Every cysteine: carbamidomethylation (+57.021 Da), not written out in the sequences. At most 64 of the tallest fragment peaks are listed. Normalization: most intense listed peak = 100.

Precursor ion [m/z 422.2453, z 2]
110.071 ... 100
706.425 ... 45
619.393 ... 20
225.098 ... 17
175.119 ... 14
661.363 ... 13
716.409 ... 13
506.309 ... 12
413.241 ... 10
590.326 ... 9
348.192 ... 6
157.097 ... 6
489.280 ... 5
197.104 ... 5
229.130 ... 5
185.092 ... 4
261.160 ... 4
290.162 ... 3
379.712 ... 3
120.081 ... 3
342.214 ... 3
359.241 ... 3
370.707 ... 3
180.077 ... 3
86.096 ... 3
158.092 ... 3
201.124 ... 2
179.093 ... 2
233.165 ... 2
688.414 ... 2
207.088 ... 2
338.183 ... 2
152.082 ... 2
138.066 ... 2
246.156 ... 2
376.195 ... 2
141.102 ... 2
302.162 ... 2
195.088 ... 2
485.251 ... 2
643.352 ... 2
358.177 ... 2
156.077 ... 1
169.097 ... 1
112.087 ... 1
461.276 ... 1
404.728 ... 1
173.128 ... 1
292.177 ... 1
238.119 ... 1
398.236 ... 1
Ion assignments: 110.071 (H immonium); 706.425 (y(6)); 619.393 (y(5)); 225.098 (b(2)); 175.119 (y(1)); 506.309 (y(4)); 413.241 (precursor-H2O^2); 348.192 (int SIF); 489.280 (y(4)-NH3); 197.104 (a(2)); 229.130 (y(2)-NH3); 261.160 (int IF); 120.081 (F immonium); 342.214 (y(3)-NH3); 359.241 (y(3)); 86.096 (L/I immonium); 158.092 (y(1)-NH3); 201.124 (int SI); 233.165 (int IF-CO); 688.414 (y(6)-H2O); 207.088 (b(2)-H2O); 338.183 (b(3)); 246.156 (y(2)); 485.251 (b(4)); 112.087 (R-NH3 immonium); 461.276 (int SIFI); 173.128 (int SI-CO)
Assignment: HSIFIAR
ID confidence: firm, 99%
PTMs: none
Chemical formula: C39H62N12O9
Precursor error: -0.3 ppm
Share of listed intensity explained: 77%
Cleavages seen: 6 of 6
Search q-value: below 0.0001
Neutral mass: 842.476 Da

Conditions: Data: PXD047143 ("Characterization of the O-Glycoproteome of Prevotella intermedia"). The sample analysed here came from Prevotella intermedia ATCC 25611 = DSM 20706. Experimental condition: strain: ATCC 25611. The peptides come from proteins digested with trypsin. The instrument was Orbitrap Fusion Lumos.